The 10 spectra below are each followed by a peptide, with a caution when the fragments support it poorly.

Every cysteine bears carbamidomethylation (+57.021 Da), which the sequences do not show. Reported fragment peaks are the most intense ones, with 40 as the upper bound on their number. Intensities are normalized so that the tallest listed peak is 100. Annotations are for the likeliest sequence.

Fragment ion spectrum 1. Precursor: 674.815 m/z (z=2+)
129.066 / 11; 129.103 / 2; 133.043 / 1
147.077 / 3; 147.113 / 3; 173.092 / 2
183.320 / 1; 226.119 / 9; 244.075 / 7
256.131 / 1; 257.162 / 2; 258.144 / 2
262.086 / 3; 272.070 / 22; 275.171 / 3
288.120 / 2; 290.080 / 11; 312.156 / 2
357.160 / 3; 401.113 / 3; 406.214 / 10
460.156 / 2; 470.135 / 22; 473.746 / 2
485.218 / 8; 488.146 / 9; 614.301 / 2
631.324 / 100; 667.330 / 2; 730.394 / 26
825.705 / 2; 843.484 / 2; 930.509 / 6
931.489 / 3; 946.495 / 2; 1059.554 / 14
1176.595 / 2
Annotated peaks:
ion	m/z
y1 +K	147.113
y2 +Q	275.171
y3 +M	406.214
y5 +PQ	631.324
y6 +V	730.394
y7 +L	843.484
y8 +S	930.509
y9 +E	1059.554
b2 +EC	290.080
y1-H2O	129.103
y2-H2O	257.162
y2-NH3	258.144
y5-NH3	614.301
b2-H2O	272.070
b3-H2O	401.113
b4-H2O	488.146
a2	262.086
internal-PQ	226.119
internal-PQM	357.160
internal-PQMQ	485.218
imm(C(cam))	133.043
Peptide candidates:
1) ECESLVPQMQK	0.99

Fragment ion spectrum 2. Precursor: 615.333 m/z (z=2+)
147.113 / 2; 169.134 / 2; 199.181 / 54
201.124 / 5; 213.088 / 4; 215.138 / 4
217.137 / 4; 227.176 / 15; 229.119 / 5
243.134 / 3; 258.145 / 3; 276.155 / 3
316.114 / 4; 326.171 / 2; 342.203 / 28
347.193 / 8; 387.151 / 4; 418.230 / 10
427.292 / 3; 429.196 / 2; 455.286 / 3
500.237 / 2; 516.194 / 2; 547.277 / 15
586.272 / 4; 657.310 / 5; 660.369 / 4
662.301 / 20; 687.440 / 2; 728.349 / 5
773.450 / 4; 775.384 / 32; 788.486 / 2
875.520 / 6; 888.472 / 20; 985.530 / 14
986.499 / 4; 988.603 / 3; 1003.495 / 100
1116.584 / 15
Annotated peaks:
ion	m/z
y1 +K	147.113
y2 +E	276.155
y3 +A	347.193
y4 +A	418.230
y5 +E	547.277
y6 +D	662.301
y7 +I	775.384
y8 +I	888.472
y9 +D	1003.495
y10 +I	1116.584
b2 +II	227.176
b3 +D	342.203
b4 +I	455.286
y2-H2O	258.145
a2	199.181
a4	427.292
internal-ID-CO	201.124
internal-ID	229.119
internal-DEA	316.114
internal-DEAA	387.151
internal-IDEA	429.196
Peptide candidates:
1) IIDIIDEAAEK	0.99

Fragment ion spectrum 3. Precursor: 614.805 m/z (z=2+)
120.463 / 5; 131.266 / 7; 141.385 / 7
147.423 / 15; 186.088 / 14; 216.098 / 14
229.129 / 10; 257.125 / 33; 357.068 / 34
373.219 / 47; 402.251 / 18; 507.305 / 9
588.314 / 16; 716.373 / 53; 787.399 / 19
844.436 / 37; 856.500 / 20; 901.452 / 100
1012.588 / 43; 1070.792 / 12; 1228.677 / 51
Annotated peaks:
ion	m/z
y3 +LNR	402.251
y5 +AD	588.314
y7 +GA	716.373
y8 +A	787.399
y9 +G	844.436
y10 +G	901.452
b4	257.125
a4	229.129
internal-AGG	186.088
Peptide candidates:
1) AAGGAGGAGAADLNR	0.99

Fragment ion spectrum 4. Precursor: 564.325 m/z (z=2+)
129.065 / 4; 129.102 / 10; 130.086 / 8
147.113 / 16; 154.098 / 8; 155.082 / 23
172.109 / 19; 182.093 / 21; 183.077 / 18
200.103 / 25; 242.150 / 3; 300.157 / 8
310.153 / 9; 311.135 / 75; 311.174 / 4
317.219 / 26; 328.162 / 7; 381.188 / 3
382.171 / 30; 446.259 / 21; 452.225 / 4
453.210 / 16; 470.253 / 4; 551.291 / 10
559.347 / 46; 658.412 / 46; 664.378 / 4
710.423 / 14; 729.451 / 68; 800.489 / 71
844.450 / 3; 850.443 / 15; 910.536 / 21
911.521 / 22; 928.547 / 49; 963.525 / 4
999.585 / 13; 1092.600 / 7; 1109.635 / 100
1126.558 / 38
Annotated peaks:
ion	m/z
y1 +K	147.113
y3 +GI	317.219
y4 +E	446.259
y5 +L	559.347
y6 +V	658.412
y7 +A	729.451
y8 +A	800.489
y9 +Q	928.547
y10 +A	999.585
b2 +QA	200.103
b3 +Q	328.162
y1-H2O	129.102
y1-NH3	130.086
y9-H2O	910.536
y9-NH3	911.521
b2-H2O	182.093
b2-NH3	183.077
b3-H2O	310.153
b3-NH3	311.135
b4-H2O	381.188
b4-NH3	382.171
b5-H2O	452.225
b5-NH3	453.210
b6-H2O	551.291
b7-H2O	664.378
b9-H2O	850.443
b10-H2O	963.525
a2	172.109
internal-AAV	242.150
internal-LEG	300.157
Peptide candidates:
1) QAQAAVLEGIK	0.99

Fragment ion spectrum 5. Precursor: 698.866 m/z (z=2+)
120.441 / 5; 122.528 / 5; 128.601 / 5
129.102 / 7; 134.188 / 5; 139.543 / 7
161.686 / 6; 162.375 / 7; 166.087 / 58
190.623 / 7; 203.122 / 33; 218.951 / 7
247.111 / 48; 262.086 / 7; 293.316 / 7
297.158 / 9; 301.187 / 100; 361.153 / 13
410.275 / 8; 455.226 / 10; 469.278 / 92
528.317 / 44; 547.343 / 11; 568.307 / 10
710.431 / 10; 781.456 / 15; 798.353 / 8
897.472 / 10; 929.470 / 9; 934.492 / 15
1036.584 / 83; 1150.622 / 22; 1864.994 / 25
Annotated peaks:
ion	m/z
y3 +PGK	301.187
y5 +PA	469.278
y9	781.456
y12 +PSA	1036.584
y13 +N	1150.622
b2 +VM[Oxidation]	247.111
b3 +N	361.153
y1-H2O	129.102
b3-CH4SO	297.158
b9-NH3	798.353
internal-M[Oxidation]N	262.086
internal-PSAAGA	455.226
Peptide candidates:
1) VM[Oxidation]NPSAAGAIPAPGK	0.90

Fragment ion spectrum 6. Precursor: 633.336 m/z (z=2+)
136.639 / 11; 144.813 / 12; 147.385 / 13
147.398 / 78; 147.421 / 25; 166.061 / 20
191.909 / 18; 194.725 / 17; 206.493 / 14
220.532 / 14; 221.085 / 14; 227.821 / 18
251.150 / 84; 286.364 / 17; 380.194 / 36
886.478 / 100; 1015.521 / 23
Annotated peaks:
ion	m/z
y7	886.478
y8 +E	1015.521
b2 +LH	251.150
b3 +E	380.194
Peptide candidates:
1) LHEPLTYQHK	0.60
2) something else	0.40

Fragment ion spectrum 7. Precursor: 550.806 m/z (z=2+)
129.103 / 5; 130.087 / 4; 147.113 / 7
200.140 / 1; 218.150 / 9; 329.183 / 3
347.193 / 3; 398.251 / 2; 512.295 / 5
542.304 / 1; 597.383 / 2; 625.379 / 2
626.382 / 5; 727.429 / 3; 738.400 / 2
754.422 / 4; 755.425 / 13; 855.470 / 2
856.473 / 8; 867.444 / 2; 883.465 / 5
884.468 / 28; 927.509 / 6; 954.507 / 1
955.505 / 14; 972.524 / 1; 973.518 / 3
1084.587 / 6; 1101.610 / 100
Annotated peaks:
ion	m/z
y1 +K	147.113
y2 +A	218.150
y3 +E	347.193
b3 +RLQ	398.251
b4 +N	512.295
b5 +L	625.379
b6 +E	754.422
b7 +E	883.465
b8 +A	954.507
y1-H2O	129.103
y1-NH3	130.087
y2-H2O	200.140
y3-H2O	329.183
a5	597.383
a7	855.470
Peptide candidates:
1) RLQNLEEAK	0.99

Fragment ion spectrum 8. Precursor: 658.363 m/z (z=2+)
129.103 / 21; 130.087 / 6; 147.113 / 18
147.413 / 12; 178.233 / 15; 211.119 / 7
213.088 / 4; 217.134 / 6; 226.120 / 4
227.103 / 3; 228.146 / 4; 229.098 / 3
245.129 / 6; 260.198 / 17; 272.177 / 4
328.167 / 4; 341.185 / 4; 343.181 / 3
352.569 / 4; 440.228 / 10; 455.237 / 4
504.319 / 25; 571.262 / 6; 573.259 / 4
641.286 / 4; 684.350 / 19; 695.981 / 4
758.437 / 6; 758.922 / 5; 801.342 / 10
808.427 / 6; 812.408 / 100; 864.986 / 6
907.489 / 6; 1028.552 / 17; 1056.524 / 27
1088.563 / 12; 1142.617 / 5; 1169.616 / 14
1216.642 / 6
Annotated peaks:
ion	m/z
y1 +K	147.113
y2 +L	260.198
y4 +PF	504.319
b2 +AR	228.146
b4 +PD	440.228
b5 +M	571.262
b6 +L	684.350
b7 +Q	812.408
b8^2+ +P	455.237
b9 +F	1056.524
b10 +L	1169.616
y1-H2O	129.103
y1-NH3	130.087
b2-NH3	211.119
internal-PD	213.088
internal-PF-CO	217.134
internal-QP	226.120
internal-PF	245.129
Peptide candidates:
1) ARPDMLQPFLK	0.99

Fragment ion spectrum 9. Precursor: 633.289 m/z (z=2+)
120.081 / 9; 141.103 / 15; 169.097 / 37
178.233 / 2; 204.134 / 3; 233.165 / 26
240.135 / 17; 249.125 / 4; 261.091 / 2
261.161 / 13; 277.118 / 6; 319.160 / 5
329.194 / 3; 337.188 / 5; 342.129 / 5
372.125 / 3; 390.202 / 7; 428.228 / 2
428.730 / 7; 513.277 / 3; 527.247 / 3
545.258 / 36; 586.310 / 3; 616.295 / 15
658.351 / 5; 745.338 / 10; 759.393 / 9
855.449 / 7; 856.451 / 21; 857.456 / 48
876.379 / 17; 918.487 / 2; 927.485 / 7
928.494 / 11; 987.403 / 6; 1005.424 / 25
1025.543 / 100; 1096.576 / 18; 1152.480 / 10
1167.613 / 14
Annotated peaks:
ion	m/z
y2 +GK	204.134
y3 +D	319.160
y5 +PE	545.258
y6 +A	616.295
y7 +E	745.338
y8 +M	876.379
y9 +E	1005.424
y10 +F	1152.480
b2 +IF	261.161
b3 +E	390.202
y5-H2O	527.247
y9-H2O	987.403
a2	233.165
internal-PED	342.129
imm(F)	120.081
Peptide candidates:
1) IFEMEAPEDGK	0.99

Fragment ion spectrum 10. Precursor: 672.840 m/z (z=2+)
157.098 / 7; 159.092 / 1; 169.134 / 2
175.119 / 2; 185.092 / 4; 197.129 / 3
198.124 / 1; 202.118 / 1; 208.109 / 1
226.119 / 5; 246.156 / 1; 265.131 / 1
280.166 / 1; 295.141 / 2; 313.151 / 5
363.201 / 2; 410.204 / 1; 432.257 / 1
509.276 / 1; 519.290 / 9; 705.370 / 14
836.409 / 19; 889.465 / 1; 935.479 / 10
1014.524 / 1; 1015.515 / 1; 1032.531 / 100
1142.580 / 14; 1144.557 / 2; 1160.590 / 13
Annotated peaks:
ion	m/z
y1 +R	175.119
y2 +A	246.156
y4 +SV	432.257
y5 +S	519.290
y6 +W	705.370
y7 +M	836.409
y8 +V	935.479
y9 +P	1032.531
y10 +Q	1160.590
b2 +SP	185.092
b3 +Q	313.151
b4 +P	410.204
b5 +V	509.276
y9-H2O	1014.524
y10-H2O	1142.580
b3-H2O	295.141
a2	157.098
internal-PV-CO	169.134
internal-PV	197.129
internal-PQ-CO	198.124
internal-PQ	226.119
imm(W)	159.092
Peptide candidates:
1) SPQPVMWSSVAR	0.99

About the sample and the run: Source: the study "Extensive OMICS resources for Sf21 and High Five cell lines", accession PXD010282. Species in the dataset: Spodoptera frugiperda and Trichoplusia ni. Enzyme: trypsin. Note that fragments of known charge are reported as if singly charged.